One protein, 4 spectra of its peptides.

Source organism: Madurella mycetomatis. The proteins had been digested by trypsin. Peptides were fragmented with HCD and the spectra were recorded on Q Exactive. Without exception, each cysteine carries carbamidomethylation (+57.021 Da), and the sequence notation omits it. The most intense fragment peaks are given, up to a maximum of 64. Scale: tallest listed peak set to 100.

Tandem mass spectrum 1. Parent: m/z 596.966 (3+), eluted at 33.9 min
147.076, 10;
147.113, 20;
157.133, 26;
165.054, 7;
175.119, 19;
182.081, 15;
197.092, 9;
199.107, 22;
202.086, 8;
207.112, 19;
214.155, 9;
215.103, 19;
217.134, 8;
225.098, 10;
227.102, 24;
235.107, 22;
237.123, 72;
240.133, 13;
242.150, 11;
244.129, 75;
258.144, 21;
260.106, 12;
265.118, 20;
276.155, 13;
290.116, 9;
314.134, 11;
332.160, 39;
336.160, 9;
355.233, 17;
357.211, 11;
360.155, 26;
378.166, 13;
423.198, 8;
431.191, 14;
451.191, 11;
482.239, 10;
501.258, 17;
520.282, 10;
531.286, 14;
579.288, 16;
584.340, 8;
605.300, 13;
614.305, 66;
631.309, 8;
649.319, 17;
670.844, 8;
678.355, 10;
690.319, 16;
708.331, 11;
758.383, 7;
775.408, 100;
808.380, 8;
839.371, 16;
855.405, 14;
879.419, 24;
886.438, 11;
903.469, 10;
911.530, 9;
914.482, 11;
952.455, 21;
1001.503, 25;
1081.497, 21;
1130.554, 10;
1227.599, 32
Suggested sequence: [Acetyl]-ATYALPESHKEMLEK
Reliability: 99%
Peak assignments: 147.11 y1 | 197.09 b2-H2O | 215.10 b2 | 258.14 y2-H2O | 276.16 y2 | 314.13 internal-PES | 360.16 b3-H2O | 378.17 b3 | 431.19 b4-H2O | 451.19 internal-PESH | 482.24 internal-ESHK | 501.26 y8 2+ | 520.28 y4 | 579.29 internal-PESHK | 605.30 y10-H2O 2+ | 614.31 y10 2+ | 631.31 y5-H2O | 649.32 y5 | 670.84 y11 2+ | 708.33 internal-PESHKE | 914.48 y7 | 1001.50 y8 | 1130.55 y9 | 1227.60 y10

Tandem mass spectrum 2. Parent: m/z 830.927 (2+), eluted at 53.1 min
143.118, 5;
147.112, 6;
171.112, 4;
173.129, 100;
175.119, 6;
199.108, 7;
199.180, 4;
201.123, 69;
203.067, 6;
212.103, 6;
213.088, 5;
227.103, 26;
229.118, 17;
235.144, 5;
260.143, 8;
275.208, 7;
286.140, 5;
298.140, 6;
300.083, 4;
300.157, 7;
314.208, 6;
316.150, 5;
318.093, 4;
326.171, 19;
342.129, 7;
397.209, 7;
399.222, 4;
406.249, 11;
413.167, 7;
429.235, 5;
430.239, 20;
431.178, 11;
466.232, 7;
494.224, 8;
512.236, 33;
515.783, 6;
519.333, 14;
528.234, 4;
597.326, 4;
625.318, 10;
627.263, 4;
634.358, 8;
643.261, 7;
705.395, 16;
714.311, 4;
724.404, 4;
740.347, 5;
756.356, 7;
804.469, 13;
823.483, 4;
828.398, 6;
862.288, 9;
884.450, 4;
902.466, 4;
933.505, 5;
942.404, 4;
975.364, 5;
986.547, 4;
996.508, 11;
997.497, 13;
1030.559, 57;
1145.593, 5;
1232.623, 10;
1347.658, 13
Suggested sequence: SLLDSDPEVADIMKK
Reliability: 99%
Peak assignments: 143.12 internal-VA-CO | 147.11 y1 | 171.11 internal-VA | 173.13 a2 | 199.11 internal-PE-CO | 201.12 b2 | 203.07 internal-DS | 213.09 internal-DP | 227.10 internal-PE | 229.12 internal-LD | 260.14 internal-MK | 275.21 y2 | 286.14 internal-VAD | 298.14 internal-LDS-H2O | 300.08 internal-DSD-H2O | 300.16 internal-EVA | 314.21 b3 | 316.15 internal-LDS | 318.09 internal-DSD | 326.17 internal-PEV | 342.13 internal-DPE | 397.21 internal-PEVA | 399.22 internal-VADI | 406.25 y3 | 429.24 b4 | 431.18 internal-LDSD | 512.24 internal-PEVAD | 515.78 y9 2+ | 519.33 y4 | 625.32 internal-PEVADI | 634.36 y5 | 705.40 y6 | 804.47 y7 | 933.51 y8 | 1030.56 y9 | 1145.59 y10 | 1232.62 y11 | 1347.66 y12

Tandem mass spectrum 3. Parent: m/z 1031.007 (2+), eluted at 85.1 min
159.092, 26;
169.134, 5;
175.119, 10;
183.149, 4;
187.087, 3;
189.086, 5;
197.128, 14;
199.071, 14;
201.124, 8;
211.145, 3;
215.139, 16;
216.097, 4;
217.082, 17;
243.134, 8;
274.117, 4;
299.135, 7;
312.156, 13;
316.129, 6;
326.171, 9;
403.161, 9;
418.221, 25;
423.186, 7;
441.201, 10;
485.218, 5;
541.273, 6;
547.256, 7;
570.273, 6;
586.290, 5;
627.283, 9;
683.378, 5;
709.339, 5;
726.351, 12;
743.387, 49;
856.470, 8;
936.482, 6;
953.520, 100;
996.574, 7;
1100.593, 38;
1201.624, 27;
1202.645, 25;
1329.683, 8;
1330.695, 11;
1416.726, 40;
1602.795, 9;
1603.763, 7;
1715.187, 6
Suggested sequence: EISEWSQTFPLPVEGWR
Reliability: 99%
Peak assignments: 159.09 Imm-W | 169.13 internal-PV-CO | 175.12 y1 | 183.15 internal-PL-CO | 189.09 internal-SE-CO | 197.13 internal-PV | 199.07 internal-SE-H2O | 201.12 internal-IS | 211.15 internal-PL | 215.14 a2 | 216.10 internal-SQ | 217.08 internal-SE | 243.13 b2 | 274.12 internal-WS | 312.16 b3-H2O | 316.13 internal-EW | 326.17 internal-PVE | 403.16 internal-SEW | 418.22 y3 | 441.20 b4-H2O | 547.26 y4 | 627.28 b5-H2O | 726.35 y6-NH3 | 743.39 y6 | 856.47 y7 | 936.48 y8-NH3 | 953.52 y8 | 1100.59 y9 | 1201.62 y10 | 1329.68 y11 | 1330.70 y11 M+1 | 1416.73 y12 | 1602.80 y13

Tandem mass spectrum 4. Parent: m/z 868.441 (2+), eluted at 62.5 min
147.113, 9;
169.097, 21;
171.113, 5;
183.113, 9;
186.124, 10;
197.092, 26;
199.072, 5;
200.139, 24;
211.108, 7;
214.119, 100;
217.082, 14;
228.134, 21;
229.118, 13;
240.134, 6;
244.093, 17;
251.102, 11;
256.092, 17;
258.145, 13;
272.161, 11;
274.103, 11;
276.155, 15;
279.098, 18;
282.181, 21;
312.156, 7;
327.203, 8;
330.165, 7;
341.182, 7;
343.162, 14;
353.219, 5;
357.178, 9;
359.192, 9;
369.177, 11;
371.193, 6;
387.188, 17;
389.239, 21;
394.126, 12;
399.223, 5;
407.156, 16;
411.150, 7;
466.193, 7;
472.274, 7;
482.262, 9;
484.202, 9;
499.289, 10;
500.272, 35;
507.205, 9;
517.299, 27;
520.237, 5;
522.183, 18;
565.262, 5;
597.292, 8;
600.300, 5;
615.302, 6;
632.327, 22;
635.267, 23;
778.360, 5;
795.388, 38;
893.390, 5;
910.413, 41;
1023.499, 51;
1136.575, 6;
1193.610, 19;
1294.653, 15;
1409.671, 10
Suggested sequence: VNLDTGIIDYDQLEK
Reliability: 99%
Peak assignments: 147.11 y1 | 171.11 internal-GI | 186.12 a2 | 197.09 b2-NH3 | 199.07 internal-DT-H2O | 200.14 internal-NL-CO | 214.12 b2 | 217.08 internal-DT | 228.13 internal-NL | 229.12 internal-LD | 244.09 internal-DQ | 251.10 internal-DY-CO | 256.09 internal-DTG-H2O | 258.15 y2-H2O | 272.16 internal-TGI | 274.10 internal-DTG | 276.16 y2 | 279.10 internal-DY | 312.16 internal-LDT-H2O | 327.20 b3 | 330.17 internal-LDT | 343.16 internal-NLD | 357.18 internal-DQL | 371.19 internal-QLE | 387.19 internal-LDTG | 389.24 y3 | 394.13 internal-DYD | 399.22 internal-GIID | 407.16 internal-YDQ | 499.29 y4-H2O | 500.27 y4-NH3 | 507.21 internal-IDYD | 517.30 y4 | 520.24 internal-YDQL | 522.18 internal-DYDQ | 600.30 b6 | 615.30 y5-NH3 | 632.33 y5 | 778.36 y6-NH3 | 795.39 y6 | 893.39 y7-NH3 | 910.41 y7 | 1023.50 y8 | 1136.58 y9 | 1193.61 y10 | 1294.65 y11 | 1409.67 y12

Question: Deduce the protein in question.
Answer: Serine hydroxymethyltransferase (MMYC01_205731, A0A175W0X3).

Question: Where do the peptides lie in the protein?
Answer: ATYALPESHKEMLEK (2-16), SLLDSDPEVADIMKK (17-31), VNLDTGIIDYDQLEK (166-180), EISEWSQTFPLPVEGWR (459-475).

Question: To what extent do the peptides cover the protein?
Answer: 62 of 480 residues; coverage 13%.